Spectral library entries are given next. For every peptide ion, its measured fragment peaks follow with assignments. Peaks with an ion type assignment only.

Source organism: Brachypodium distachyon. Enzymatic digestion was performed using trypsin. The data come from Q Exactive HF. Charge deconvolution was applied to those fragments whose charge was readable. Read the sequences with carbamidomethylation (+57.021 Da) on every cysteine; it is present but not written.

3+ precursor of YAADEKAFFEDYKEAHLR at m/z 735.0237
[136.076,999] immonium Y;[120.081,616] immonium F;[207.113,605] a2;[235.108,601] b2;[916.498,563] y7;[625.341,461] y5;
[753.436,278] y6;[175.119,271] y1;[1525.730,236] y12;[298.103,203] internal ADE-H2O;[316.113,198] internal ADE;[496.300,197] y4;
[1653.835,133] y13;[173.092,130] internal EA-CO;[1031.524,122] y8;[183.076,113] internal EA-H2O;[425.261,103] y3;[1307.626,75] y10;
[421.170,70] b4;[984.973,70] y16²⁺;[1020.490,69] y17²⁺;[1454.703,68] y11;[110.072,67] immonium H;[288.203,65] y2;
[187.071,64] internal AD;[201.087,63] internal EA;[1160.567,53] y9
Confidence: fairly high, 90%

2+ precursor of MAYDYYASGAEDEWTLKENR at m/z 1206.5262
[1534.713,999] y13;[1605.751,889] y14;[1447.682,568] y12;[481.175,523] b4;[1768.812,408] y15;[1075.558,352] y8;
[418.204,330] y3;[546.300,328] y4;[136.076,314] immonium Y;[289.162,285] y2;[644.239,277] b5;[203.085,254] b2;
[946.509,218] y7;[760.431,217] y6;[442.161,215] internal YDY;[1319.622,194] y10;[513.198,193] internal AYDY;[1190.578,189] y9;
[659.383,162] y5;[350.135,153] internal AYD;[616.243,150] a5;[279.098,118] internal YD;[175.090,116] a2;[175.119,116] y1;
[1390.662,116] y11;[807.305,104] b6;[366.147,101] b3;[327.135,75] internal YY;[398.170,48] internal YYA;[626.230,47] b5-H2O;
[299.139,44] internal YY-CO;[878.337,43] b7;[1517.678,42] y13-NH3;[1587.729,39] y14-H2O;[1023.952,37] y17²⁺;[1197.531,34] precursor-H2O²⁺;
[235.109,32] internal AY;[463.166,30] b4-H2O
Confidence: high, 99%

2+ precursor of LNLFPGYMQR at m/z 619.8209
[751.355,999] y6;[228.134,746] b2;[120.081,322] immonium F;[341.218,262] b3;[898.423,195] y7;[1011.506,129] y8;
[175.119,63] y1;[200.139,62] a2;[211.108,61] b2-NH3;[654.301,55] y5;[136.076,36] immonium Y;[375.204,34] internal NLF;
[734.330,30] y6-NH3;[233.165,27] internal LF-CO;[323.208,19] b3-H2O;[261.158,14] internal LF;[155.081,14] internal PG;[324.192,14] b3-NH3;
[577.243,13] internal PGYMQ;[434.214,13] y3;[318.144,12] internal PGY
Confidence: high, 99%

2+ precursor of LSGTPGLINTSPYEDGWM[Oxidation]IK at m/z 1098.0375
[1154.521,999] y9;[268.166,932] internal PGL;[1456.640,861] y12;[1836.882,691] y16;[650.333,580] y5;[381.251,556] internal PGLI;
[608.339,540] b7-H2O;[1090.520,513] y9-CH4SO;[1569.725,437] y13;[129.102,382] y1-H2O;[1241.560,345] y10;[155.081,325] internal PG;
[1177.552,321] y10-CH4SO;[407.229,303] y3;[721.427,270] b8-H2O;[626.358,254] b7;[1392.649,252] y12-CH4SO;[359.192,248] b4;
[1342.601,247] y11;[201.123,232] b2;[765.363,208] y6;[260.196,202] y2;[240.135,192] b3-H2O;[147.113,188] y1;
[1819.861,184] y16-NH3;[341.181,181] b4-H2O;[173.128,179] a2;[739.430,165] b8;[159.091,118] immonium W;[513.264,109] b6;
[331.197,107] a4;[228.098,90] internal SGT-H2O;[246.107,89] internal SGT;[159.076,86] internal GT;[130.086,83] y1-NH3;[258.144,83] b3
Confidence: high, 99%

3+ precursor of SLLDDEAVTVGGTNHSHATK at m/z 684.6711
[173.129,999] a2;[201.123,539] b2;[1009.479,403] y10;[1209.596,356] y12;[129.103,300] y1-H2O;[431.141,195] internal DDEA;
[110.072,158] immonium H;[1851.886,143] y18;[316.114,90] internal DEA;[1738.800,89] y17;[147.113,87] y1;[690.355,72] y14²⁺;
[952.457,57] y9;[229.118,47] internal LD;[360.104,42] internal DDE;[130.086,40] y1-NH3;[344.147,38] internal LDD;[319.198,34] y3;
[543.289,32] y5;[812.387,32] y16²⁺
Confidence: high, 99%